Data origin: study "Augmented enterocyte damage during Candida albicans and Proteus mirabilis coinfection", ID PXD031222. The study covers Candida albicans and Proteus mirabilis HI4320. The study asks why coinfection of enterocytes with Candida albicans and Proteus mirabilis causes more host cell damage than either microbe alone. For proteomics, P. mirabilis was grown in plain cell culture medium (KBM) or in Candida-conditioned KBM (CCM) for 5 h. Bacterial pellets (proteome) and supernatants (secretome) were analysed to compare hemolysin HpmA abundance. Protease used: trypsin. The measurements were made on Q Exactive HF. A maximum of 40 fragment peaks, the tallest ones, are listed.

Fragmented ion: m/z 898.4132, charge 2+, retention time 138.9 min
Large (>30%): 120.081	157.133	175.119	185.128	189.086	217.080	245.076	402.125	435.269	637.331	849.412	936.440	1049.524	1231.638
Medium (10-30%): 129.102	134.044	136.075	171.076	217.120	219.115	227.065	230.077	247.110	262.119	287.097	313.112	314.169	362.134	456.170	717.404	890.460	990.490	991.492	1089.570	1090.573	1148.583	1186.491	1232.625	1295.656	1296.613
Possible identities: {"DGNDVM(ox)VLSPDSDFLR": 0.99}
PTMs: oxidation on M6 | Formula: C75H118N20O29S | Calculated mass: 1794.8094 Da | Bonds covered: 9 of 15 | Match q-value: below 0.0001 | Taxon: Proteus mirabilis | Precursor neutral mass: 1794.812 Da | Order not shown by the fragments: D1-N3, V5-M6, P10-D11, S12-D13, F14-L15
Identified fragments: 175.119 [y1 +R], 435.269 [y3 +FL], 637.331 [y5 +SD], 849.412 [y7 +PD], 936.440 [y8 +S], 1049.524 [y9 +L], 1148.583 [y10 +V], 287.097 [b3 +DGN], 402.125 [b4 +D], 219.115 [VM(ox)-CO internal], 230.077 [ND internal], 247.110 [VM(ox) internal], 120.081 [imm(F)]